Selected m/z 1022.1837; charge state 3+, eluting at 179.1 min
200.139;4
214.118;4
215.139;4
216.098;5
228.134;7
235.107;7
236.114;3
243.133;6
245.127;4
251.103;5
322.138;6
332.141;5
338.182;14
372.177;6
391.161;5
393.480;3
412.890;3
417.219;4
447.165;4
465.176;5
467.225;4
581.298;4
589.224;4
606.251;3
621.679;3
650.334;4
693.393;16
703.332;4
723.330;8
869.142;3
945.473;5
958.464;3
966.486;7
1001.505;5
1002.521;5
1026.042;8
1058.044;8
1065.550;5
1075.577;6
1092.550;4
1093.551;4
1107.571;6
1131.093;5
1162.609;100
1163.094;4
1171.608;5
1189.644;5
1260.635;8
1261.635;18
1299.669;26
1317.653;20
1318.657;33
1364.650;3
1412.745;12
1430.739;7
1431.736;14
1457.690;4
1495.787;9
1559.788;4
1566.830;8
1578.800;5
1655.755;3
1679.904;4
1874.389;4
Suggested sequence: TGYSTNVQVLEELAM(ox)LHPVASDLLEYR
Match probability: 99%
Alternative assignments: none in contention
Modifications: oxidation on M15; Molecular formula: C135H214N34O45S; Monoisotopic mass: 3063.5223 Da; Bond coverage: 14 of 26; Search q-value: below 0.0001; Taxon: Chlorobaculum tepidum; Order not shown by the fragments: T1-Y3, S4-V7, E11-A14, A20-D22, Y26-R27
Peak assignments: VQ-CO internal 200.139, NV internal 214.118, LE-CO internal 215.139, TN internal 216.098, VQ internal 228.134, LE internal 243.133, YS internal 251.103, b3 322.138, y2 338.182, LEE internal 372.177, b4-H2O 391.161, y3 467.225, b6-H2O 606.251, y11++ 650.334, y5 693.393, b7 723.330, y8 966.486, y17++ 1001.505, y18-CH4SO++ 1026.042, y18++ 1058.044, y9 1065.550, y19-CH4SO++ 1075.577, y19++ 1107.571, y10 1162.609, y20-NH3++ 1163.094, y20++ 1171.608, y11 1299.669, y12 1412.745, y13-CH4SO 1495.787, y13 1559.788, y14-CH4SO 1566.830, y15-CH4SO 1679.904

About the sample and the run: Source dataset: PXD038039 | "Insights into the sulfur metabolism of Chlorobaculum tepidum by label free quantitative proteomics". Derived from Chlorobaculum tepidum TLS. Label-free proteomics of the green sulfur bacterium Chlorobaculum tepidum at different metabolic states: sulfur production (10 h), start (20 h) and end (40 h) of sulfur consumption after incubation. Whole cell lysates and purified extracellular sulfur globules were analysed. Conditions of this sample: material: whole cell lysate; time: 20 hours post incubation. Proteins were digested with trypsin. Fragmentation used: HCD.